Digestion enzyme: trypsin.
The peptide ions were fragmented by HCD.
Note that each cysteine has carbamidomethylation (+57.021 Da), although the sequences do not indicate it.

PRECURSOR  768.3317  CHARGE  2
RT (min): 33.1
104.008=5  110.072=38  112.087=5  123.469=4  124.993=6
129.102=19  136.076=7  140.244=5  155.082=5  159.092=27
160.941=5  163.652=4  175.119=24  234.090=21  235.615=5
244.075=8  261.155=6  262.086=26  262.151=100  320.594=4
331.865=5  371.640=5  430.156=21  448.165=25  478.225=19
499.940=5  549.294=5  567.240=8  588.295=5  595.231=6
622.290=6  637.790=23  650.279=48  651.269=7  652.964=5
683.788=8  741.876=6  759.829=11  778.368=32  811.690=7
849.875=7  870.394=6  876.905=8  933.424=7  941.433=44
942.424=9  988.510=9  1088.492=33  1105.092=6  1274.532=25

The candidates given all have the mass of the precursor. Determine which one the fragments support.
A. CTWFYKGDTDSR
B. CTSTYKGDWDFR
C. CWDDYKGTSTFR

A, sequence CTWFYKGDTDSR.

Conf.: firm, 99%
Ions assigned:
imm. R-NH3	112.087
imm. Y	136.076
imm. W	159.092
y(1)+	175.119
a(2)+	234.090
b(2)-H2O+	244.075
b(2)+	262.086
y(2)+	262.151
b(3)-H2O+	430.156
b(3)+	448.165
y(4)+	478.225
a(4)+	567.240
b(4)+	595.231
y(10)++	637.790
y(6)+	650.279
prec-NH3++	759.829
y(7)+	778.368
y(8)+	941.433
y(9)+	1088.492
b(10)+	1274.532